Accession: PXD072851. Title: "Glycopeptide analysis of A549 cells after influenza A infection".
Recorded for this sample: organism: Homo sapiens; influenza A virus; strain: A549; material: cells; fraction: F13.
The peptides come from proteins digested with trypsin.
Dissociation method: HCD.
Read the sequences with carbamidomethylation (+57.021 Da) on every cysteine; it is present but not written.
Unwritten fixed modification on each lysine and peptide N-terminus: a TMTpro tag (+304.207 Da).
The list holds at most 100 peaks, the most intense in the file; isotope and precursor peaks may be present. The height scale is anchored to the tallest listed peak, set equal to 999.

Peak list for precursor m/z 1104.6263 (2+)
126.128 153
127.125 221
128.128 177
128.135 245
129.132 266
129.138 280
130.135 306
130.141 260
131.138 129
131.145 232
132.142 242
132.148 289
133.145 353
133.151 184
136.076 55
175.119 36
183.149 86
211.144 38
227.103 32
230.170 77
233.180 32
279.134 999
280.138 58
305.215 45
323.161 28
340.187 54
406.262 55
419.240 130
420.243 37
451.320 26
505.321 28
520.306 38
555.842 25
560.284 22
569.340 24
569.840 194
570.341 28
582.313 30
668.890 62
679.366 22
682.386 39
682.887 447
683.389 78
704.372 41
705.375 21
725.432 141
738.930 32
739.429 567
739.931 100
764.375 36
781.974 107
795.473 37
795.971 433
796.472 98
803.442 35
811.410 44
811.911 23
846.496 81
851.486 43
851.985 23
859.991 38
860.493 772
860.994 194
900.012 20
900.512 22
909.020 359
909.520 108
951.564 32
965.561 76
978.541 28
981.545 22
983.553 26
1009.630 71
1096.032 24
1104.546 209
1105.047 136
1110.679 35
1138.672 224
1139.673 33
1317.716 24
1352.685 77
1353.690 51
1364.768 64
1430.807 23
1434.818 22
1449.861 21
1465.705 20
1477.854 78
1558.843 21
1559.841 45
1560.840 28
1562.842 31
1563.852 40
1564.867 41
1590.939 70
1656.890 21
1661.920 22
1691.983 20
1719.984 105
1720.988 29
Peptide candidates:
1) TNGKEPELLEPIPY [99%]
Mods: only the fixed ones; Molecular formula: C89[13C]14H164N18[15N]4O30; Calculated monoisotopic mass: 2207.2335 Da; Share of listed intensity explained: 79%; Cleavages seen: 10 of 13; Protein's organism: Homo sapiens; Neutral mass: 2207.238 Da; Termini: one end was not made by the enzyme
Peak annotations: reporter 126.128, reporter 127.125, reporter 128.128, reporter 128.135, reporter 129.132, reporter 129.138, reporter 130.135, reporter 130.141, reporter 131.138, reporter 131.145, reporter 132.142, reporter 132.148, reporter 133.145, reporter 133.151, Imm-Y 136.076, internal-PI-CO 183.149, internal-PI 211.144, internal-EP 227.103, y2 279.134, y2+i 280.138, intact tag 305.215, internal-PEL 340.187, b1 406.262, b2 520.306, internal-PELLE 582.313, internal-PELLEP 679.366, b7(2+) 682.887, b7(2+)+i 683.389, b8(2+) 739.429, b8(2+)+i 739.931, b9(2+) 795.971, b9(2+)+i 796.472, b10-H2O(2+) 851.486, b10-H2O(2+)+i 851.985, b10(2+) 860.493, b10(2+)+i 860.994, b11-H2O(2+) 900.012, b11-H2O(2+)+i 900.512, b11(2+) 909.020, b11(2+)+i 909.520, b12(2+) 965.561, b4 1009.630, a5 1110.679, b5 1138.672, b5+i 1139.673, b7 1364.768, a8 1449.861, b8 1477.854, b9 1590.939, a10 1691.983, b10 1719.984, b10+i 1720.988